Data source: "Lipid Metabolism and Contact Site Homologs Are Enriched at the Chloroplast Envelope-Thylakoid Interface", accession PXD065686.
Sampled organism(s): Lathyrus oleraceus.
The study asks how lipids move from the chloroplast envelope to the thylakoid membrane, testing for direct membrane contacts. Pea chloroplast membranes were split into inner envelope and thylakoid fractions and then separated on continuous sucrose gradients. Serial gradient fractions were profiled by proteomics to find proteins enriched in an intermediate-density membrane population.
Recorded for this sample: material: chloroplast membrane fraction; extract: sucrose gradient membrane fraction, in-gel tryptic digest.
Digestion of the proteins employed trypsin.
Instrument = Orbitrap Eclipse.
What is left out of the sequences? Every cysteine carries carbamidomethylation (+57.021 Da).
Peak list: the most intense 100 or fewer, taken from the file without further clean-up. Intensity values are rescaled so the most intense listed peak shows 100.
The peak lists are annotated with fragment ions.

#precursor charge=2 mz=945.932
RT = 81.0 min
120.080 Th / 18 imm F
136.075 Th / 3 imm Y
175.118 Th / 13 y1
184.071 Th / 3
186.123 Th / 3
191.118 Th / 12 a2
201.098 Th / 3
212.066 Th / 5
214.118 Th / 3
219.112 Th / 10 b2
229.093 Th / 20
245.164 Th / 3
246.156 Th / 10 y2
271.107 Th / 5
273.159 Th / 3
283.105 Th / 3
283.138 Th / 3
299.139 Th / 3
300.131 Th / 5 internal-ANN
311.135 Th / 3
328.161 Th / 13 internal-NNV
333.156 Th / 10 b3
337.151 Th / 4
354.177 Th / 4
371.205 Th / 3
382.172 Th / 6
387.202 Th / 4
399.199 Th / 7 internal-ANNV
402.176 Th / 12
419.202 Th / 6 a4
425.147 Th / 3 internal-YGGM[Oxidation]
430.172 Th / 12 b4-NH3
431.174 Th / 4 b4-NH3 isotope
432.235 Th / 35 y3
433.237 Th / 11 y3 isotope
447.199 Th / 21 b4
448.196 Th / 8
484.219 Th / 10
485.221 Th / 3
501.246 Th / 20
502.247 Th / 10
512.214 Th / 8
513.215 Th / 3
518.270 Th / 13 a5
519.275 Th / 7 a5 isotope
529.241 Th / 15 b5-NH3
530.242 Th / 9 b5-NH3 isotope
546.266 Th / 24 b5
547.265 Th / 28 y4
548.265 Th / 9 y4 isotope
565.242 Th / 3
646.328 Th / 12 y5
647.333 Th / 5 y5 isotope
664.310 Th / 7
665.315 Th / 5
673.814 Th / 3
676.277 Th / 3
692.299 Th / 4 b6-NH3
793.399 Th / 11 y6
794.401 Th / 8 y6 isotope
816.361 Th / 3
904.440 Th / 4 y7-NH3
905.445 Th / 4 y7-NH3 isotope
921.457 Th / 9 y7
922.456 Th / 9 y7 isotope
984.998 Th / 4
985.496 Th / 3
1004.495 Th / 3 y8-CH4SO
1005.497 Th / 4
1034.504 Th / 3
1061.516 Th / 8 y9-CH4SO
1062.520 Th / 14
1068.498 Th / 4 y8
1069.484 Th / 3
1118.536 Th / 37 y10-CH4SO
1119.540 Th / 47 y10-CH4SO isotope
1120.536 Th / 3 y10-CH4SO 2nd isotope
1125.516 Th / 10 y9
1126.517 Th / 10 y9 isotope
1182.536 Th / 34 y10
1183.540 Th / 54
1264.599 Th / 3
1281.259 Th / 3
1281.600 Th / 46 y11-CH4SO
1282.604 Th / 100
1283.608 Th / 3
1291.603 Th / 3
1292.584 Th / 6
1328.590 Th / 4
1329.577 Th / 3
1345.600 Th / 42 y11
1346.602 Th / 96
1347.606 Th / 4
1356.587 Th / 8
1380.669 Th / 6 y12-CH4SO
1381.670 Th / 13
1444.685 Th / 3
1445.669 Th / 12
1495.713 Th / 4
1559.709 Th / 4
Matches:
1. FANNVYGGM[Oxidation]QFVDWAR: 99%
Modified residues: oxidation on M9
Matched intensity: 54%
Backbone bonds with an ion: 14 of 15
Protein: Protein RETICULATA, chloroplastic (KIW84_034296, A0A9D4Y2F9)